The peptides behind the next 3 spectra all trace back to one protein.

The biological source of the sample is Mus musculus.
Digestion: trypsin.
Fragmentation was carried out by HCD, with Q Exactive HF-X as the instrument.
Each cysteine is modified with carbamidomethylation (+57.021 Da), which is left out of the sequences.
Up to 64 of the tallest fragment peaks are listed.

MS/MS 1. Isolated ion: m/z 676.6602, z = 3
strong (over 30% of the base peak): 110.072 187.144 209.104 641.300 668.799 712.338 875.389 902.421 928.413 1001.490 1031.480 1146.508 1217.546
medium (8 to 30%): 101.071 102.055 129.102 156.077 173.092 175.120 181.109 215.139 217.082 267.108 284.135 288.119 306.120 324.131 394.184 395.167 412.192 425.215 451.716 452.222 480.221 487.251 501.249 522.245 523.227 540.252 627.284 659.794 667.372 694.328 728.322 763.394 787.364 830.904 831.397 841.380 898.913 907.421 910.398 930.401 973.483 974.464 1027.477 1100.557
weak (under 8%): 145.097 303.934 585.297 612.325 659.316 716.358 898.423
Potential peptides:
- TIETRDGEVVSEATQQQH [firm]
Peak identities: 187.144 [a2], 110.072 [imm H], 1001.490 [b9], 928.413 [y8], 902.421 [b8], 641.300 [y5], 712.338 [y6], 215.139 [b2], 1100.557 [b10], 156.077 [y1], 907.421 [y16++], 217.082 [int SE], 412.192 [y3], 841.380 [y7], 540.252 [y4], 523.227 [y4-NH3], 395.167 [y3-NH3], 501.249 [b9++], 910.398 [y8-H2O], 173.092 [int AT], 394.184 [y3-H2O], 1027.477 [y9], 284.135 [y2], 451.716 [b8++], 267.108 [y2-NH3], 898.913 [y16-NH3++], 101.071 [imm Q], 102.055 [imm E], 522.245 [y4-H2O], 288.119 [int SEA], 145.097 [int AT-CO], 898.423 [y16-H2O++], 585.297 [b11-H2O++], 716.358 [b6]

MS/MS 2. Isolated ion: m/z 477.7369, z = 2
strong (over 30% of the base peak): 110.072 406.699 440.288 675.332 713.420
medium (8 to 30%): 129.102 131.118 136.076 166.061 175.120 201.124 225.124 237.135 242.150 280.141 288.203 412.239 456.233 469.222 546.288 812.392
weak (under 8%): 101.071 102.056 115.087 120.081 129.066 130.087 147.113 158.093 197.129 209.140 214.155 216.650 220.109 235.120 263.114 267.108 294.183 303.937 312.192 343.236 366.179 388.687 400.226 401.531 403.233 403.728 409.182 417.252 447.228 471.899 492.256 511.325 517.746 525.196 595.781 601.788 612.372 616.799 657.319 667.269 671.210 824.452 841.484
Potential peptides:
- (carb)-VHEEEIR [good]
Peak identities: 406.699 [y6++], 675.332 [y5], 110.072 [imm H], 288.203 [y2], 546.288 [y4], 469.222 [p-NH3++], 175.120 [y1], 280.141 [b2], 812.392 [y6], 115.087 [a1], 267.108 [int HE], 525.196 [int HEEE], 657.319 [y5-H2O], 158.093 [y1-NH3], 667.269 [b5], 102.056 [imm E], 409.182 [b3]

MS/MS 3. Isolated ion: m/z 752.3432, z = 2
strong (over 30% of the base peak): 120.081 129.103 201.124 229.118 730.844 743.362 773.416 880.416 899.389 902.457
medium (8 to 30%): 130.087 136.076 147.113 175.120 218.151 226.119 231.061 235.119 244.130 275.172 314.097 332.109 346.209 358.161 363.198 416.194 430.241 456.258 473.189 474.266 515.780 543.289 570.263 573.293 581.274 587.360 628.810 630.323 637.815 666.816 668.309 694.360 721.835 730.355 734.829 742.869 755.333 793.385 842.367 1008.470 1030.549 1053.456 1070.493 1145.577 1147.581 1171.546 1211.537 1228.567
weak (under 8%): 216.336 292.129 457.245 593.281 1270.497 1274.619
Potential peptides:
- AGFGTK(carb)GSSSSMTSR [good]
Peak identities: 899.389 [y9], 120.081 [imm F], 755.333 [y7], 842.367 [y8], 1070.493 [y10], 1053.456 [y10-NH3], 416.194 [b5-H2O], 668.309 [y6], 175.120 [y1], 1171.546 [y11], 581.274 [y5], 1228.567 [y12], 363.198 [y3], 1211.537 [y12-NH3]

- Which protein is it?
  Desmin (Des, P31001).

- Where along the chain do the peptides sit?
  AGFGTKGSSSSMTSR (38-52), VHEEEIR (241-247), TIETRDGEVVSEATQQQH (449-466).

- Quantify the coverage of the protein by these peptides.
  Together they cover 40 out of 469 residues (9%).